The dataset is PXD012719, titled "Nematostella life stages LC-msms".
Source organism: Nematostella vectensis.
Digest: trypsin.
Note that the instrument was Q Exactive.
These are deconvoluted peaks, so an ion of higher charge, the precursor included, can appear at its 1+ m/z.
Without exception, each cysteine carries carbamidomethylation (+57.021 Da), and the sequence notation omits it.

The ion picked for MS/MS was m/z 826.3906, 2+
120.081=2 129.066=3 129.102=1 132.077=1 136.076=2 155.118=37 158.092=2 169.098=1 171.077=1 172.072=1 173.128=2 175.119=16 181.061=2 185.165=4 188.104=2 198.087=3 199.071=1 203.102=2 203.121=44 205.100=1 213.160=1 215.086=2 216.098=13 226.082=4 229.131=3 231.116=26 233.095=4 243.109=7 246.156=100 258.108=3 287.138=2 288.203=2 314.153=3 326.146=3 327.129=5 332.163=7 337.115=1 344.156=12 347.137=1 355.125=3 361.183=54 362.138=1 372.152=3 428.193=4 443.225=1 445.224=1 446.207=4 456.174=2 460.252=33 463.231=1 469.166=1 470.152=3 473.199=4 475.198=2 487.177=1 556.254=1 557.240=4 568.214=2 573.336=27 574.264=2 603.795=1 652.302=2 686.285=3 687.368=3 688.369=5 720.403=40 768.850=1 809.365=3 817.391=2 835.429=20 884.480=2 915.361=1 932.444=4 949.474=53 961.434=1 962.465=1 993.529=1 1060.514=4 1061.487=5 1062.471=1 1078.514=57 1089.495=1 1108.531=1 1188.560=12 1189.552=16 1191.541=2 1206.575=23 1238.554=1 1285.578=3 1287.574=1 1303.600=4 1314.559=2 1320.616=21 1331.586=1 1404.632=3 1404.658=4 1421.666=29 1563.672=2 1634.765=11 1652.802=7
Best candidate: VMTNQENDFLVDAR
ID confidence: near certain, 99%
Calculated monoisotopic mass: 1650.7672 Da
Cleavages seen: 12 of 13
Observed mass: 1650.767 Da
Interpreted peaks: 120.08 = imm F, 158.09 = y1-17, 175.12 = y1, 185.17 = int(LV-28), 188.10 = int(TN-28), 198.09 = int(TN-18), 203.12 = a2, 205.10 = int(MT-28), 213.16 = int(LV), 215.09 = int(MT-18), 216.10 = int(TN), 229.13 = y2-17, 231.12 = b2, 233.10 = int(MT), 243.11 = int(NQ), 246.16 = y2, 258.11 = int(QE), 314.15 = b3-18, 332.16 = b3, 344.16 = y3-17, 347.14 = int(MTN), 361.18 = y3, 372.15 = int(NQE), 428.19 = b4-18, 443.23 = y4-17, 446.21 = b4, 460.25 = y4, 473.20 = int(TNQE), 475.20 = int(MTNQ), 487.18 = int(QEND), 556.25 = b5-18, 557.24 = b5-17, 573.34 = y5, 574.26 = b5, 603.80 = y10^2, 652.30 = y11-17^2, 686.29 = b6-17, 720.40 = y6, 817.39 = precursor-18^2, 835.43 = y7, 932.44 = y8-17, 949.47 = y8, 1060.51 = y9-18, 1061.49 = y9-17, 1078.51 = y9, 1188.56 = y10-18, 1189.55 = y10-17, 1206.58 = y10, 1303.60 = y11-17, 1320.62 = y11, 1404.63 = y12-17, 1421.67 = y12